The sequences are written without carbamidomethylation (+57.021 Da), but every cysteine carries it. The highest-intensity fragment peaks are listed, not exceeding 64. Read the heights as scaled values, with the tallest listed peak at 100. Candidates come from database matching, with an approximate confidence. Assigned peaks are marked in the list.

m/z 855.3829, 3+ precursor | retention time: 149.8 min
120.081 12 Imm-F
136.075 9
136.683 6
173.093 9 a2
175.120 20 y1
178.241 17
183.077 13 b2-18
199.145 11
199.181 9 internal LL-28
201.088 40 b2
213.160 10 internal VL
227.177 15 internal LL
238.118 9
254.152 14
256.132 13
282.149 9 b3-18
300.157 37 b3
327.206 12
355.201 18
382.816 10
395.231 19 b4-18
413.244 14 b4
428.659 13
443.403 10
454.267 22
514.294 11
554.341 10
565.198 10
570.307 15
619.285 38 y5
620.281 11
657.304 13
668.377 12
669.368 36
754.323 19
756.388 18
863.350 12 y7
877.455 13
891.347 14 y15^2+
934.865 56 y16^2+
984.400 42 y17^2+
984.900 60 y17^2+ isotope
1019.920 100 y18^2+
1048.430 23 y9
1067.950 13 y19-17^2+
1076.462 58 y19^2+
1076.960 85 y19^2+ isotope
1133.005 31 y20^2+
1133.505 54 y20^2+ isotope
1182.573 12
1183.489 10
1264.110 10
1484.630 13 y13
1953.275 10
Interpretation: EAVLLAVSCDAFAFGQEDTNNDR with a sodium ion in place of a proton (+21.982 Da); the site is not settled (highly likely, 90%)
Precursor neutral mass: 2563.127 Da

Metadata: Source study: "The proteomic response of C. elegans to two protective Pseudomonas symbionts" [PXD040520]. The biological material was derived from Caenorhabditis elegans. The study asks how two protective Pseudomonas isolates from the natural C. elegans microbiota change the host proteome. Wild-type worms were raised on peptone-free medium plates with lawns of P. lurida MYb11, P. fluorescens MYb115 or the control E. coli OP50, and were harvested as young adults, with four biological replicates per diet. Sample details: material: whole body; genotype: wild type; treatment: Pseudomonas lurida MYb11; time: 12 h post L4 (young adult); medium: peptone-free medium plates. enzyme=trypsin. Fragment spectra were generated by HCD and measured on Orbitrap Fusion Lumos.